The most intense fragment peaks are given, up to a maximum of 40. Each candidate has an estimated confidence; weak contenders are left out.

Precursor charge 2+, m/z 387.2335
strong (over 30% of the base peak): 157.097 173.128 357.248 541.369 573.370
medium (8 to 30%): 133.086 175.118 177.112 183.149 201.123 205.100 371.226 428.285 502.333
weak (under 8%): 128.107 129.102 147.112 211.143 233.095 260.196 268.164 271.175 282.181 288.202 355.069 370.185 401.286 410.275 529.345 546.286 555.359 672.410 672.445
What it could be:
1. TMIAPIK - 0.99
Modifications: none
Formula: C35H64N8O9S
Monoisotopic mass: 772.4517 Da
Bonds covered: 6 of 6
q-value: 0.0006
From protein: Dynein heavy chain (SS50377_12114, V6LU11)
Residues: 2288-2294
Taxon: Spironucleus salmonicida
Neutral mass: 772.452 Da
Order not shown by the fragments: none
Assignments: 147.11 y1, 260.20 y2, 357.25 y3, 428.29 y4, 541.37 y5, 672.41 y6, 233.10 b2, 129.10 y1-H2O, 410.28 y4-H2O, 205.10 a2, 282.18 internal IAP

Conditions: Sample origin: Spironucleus salmonicida. Recorded for this sample: extract: native anti-HA co-immunoprecipitation eluate. The sample was digested using trypsin. Tandem mass spectra were obtained on Orbitrap Fusion Lumos.